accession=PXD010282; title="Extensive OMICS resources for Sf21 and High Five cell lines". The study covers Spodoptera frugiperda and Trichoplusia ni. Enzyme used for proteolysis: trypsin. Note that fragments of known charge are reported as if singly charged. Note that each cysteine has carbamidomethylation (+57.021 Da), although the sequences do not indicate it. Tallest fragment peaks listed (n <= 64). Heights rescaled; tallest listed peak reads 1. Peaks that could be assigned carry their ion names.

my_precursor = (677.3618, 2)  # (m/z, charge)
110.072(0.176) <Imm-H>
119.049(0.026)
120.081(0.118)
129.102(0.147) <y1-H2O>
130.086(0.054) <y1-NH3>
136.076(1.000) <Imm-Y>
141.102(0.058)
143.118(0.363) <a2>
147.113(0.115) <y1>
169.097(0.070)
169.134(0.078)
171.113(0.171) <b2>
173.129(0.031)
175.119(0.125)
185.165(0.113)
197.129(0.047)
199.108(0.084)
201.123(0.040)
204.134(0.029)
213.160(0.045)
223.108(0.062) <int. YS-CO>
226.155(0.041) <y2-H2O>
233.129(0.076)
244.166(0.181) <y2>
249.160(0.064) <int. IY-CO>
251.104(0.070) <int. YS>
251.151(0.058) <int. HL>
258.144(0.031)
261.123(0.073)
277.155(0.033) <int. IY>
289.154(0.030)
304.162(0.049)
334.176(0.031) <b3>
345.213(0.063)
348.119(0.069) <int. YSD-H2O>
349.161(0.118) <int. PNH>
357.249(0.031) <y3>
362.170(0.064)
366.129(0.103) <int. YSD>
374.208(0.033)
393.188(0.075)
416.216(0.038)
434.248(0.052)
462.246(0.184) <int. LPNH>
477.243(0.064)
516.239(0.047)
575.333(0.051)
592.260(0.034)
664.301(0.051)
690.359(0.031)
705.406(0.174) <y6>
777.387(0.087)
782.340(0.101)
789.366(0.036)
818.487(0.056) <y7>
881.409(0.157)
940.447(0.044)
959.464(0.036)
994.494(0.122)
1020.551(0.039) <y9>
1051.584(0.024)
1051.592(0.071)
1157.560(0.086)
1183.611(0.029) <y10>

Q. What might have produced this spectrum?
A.
1. GIYSDLPNHLPK, probability 0.99

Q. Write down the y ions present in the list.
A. y1, y2, y3, y6, y7, y9 and y10.

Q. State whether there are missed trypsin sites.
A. None were missed.

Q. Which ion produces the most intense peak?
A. m/z 136.076: Imm-Y, the immonium ion of tyrosine.